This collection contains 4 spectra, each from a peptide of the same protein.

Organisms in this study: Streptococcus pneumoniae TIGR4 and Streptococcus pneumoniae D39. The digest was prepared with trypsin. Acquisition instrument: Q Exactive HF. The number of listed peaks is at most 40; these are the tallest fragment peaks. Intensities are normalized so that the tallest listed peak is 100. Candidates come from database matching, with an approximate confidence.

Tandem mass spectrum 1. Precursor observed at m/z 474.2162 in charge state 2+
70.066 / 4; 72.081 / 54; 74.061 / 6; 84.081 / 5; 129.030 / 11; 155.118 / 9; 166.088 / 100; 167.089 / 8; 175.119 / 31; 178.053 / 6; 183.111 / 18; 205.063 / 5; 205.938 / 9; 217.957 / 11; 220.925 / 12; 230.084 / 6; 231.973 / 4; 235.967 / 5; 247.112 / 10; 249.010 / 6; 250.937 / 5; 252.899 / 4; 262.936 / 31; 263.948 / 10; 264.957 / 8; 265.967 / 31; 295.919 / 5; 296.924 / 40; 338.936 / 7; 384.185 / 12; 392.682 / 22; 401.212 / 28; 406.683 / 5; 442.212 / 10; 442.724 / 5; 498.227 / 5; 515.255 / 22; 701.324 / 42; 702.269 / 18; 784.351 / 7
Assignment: VM[Oxidation]GENPER
Certainty: 99%
Fragment ions:
mz,ion
175.119,y1
401.212,y3
515.255,y4
701.324,y6
247.112,b2
384.185,y3-17
498.227,y4-17
183.111,b2-64
70.066,imm(P)
72.081,imm(V)

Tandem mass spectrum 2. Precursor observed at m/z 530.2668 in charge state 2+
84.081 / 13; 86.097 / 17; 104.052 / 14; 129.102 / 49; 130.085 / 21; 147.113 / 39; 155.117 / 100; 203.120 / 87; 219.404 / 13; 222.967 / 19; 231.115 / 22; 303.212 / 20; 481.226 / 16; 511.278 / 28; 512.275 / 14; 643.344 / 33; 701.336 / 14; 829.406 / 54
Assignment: VMGENPERK
Certainty: 99%
Fragment ions:
mz,ion
147.113,y1
303.212,y2
643.344,y5
829.406,y7
231.115,b2
129.102,y1-18
130.085,y1-17
512.275,y4-17
203.120,a2
84.081,imm(K-17)
104.052,imm(M)

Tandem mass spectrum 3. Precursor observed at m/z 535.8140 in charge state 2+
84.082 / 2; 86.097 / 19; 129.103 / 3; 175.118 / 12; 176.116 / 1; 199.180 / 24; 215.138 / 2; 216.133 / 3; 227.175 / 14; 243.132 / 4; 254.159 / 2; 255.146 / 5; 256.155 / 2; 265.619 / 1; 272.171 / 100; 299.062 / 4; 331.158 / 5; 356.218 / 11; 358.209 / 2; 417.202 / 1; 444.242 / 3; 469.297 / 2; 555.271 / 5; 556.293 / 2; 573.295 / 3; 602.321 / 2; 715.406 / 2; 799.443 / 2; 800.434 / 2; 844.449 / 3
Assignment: LIEISKDPR
Certainty: 99%
Fragment ions:
mz,ion
175.118,y1
272.171,y2
602.321,y5
715.406,y6
358.209,y6^2
844.449,y7
227.175,b2
356.218,b3
469.297,b4
799.443,b7
254.159,y2-18
255.146,y2-17
199.180,a2
215.138,internal IE-28
216.133,internal SK
243.132,internal IE
331.158,internal SKD
444.242,internal ISKD
84.082,imm(K-17)
86.097,imm(L/I)

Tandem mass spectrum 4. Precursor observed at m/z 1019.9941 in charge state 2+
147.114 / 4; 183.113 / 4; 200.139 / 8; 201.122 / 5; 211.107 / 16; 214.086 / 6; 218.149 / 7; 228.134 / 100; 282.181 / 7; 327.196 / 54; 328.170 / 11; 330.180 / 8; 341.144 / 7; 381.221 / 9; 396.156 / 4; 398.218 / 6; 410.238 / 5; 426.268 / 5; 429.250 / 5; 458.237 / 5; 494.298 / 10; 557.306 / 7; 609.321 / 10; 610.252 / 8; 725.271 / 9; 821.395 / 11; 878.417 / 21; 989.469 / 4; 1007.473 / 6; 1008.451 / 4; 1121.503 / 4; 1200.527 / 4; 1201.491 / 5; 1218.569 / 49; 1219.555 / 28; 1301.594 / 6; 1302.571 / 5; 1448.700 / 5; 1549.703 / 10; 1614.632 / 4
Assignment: VQVVTFM[Oxidation]PNEGPDDLYAK
Certainty: 99%
Fragment ions:
mz,ion
147.114,y1
218.149,y2
494.298,y4
609.321,y5
821.395,y7
878.417,y8
1007.473,y9
1121.503,y10
228.134,b2
327.196,b3
426.268,b4
1218.569,b11
201.122,y2-17
989.469,y9-18
1200.527,y11-18
1301.594,y12-64
1549.703,y14-64
211.107,b2-17
200.139,a2
341.144,internal PNE
396.156,internal TFM[Oxidation]

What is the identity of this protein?
PTS system mannose-specific EIIAB component (manL, A0A0H2ZLY8, Streptococcus pneumoniae).

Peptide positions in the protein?
VQVVTFMPNEGPDDLYAK (31-48), VMGENPER (80-87), VMGENPERK (80-88), LIEISKDPR (231-239).

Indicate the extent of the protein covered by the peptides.
Residue count: 36 covered of 329 total (11%).